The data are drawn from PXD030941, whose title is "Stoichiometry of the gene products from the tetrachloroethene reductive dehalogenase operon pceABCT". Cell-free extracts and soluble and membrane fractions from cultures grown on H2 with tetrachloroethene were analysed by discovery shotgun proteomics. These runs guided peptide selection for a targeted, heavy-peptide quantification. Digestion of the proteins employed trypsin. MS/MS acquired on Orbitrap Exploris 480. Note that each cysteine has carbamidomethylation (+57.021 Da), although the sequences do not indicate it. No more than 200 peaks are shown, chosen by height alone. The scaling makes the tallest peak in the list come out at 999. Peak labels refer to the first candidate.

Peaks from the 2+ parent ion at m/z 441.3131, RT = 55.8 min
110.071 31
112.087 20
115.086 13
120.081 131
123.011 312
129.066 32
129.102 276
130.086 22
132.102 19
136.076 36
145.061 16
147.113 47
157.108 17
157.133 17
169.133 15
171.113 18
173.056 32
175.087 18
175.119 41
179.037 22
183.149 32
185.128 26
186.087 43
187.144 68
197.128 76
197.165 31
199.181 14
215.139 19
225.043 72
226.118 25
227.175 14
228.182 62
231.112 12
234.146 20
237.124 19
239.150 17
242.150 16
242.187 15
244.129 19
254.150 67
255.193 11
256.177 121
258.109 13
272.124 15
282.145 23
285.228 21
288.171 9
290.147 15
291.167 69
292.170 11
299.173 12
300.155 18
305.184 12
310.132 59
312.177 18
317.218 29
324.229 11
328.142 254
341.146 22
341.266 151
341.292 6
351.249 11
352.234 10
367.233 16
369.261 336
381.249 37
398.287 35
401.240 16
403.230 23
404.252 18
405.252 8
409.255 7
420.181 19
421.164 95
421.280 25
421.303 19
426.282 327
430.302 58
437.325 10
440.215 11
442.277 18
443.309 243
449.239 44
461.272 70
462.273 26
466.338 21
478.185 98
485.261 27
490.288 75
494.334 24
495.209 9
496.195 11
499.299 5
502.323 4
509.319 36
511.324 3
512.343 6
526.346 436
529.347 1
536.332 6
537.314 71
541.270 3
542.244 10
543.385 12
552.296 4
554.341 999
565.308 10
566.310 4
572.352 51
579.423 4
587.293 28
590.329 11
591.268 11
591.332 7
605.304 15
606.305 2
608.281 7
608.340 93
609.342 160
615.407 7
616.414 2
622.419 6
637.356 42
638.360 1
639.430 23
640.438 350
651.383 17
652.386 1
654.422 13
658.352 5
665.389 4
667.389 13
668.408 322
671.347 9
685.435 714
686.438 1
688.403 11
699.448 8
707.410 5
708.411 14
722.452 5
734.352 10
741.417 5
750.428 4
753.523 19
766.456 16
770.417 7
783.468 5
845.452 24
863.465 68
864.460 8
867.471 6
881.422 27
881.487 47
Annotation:
* 147.113 = y1 +K
* 317.218 = y3 +GL
* 430.302 = y4 +I
* 543.385 = y5 +I
* 640.438 = y6 +P
* 753.523 = y7 +I
* 242.187 = b2 +KI
* 129.102 = y1-H2O
* 130.086 = y1-NH3
Suggested sequence: KIPIIGLK
P(correct): 90%
Mods: none
Theoretical neutral mass: 880.6110 Da
Mass error: +0.8 ppm
Observed mass: 880.612 Da
Residues whose order the peaks leave open: G6-L7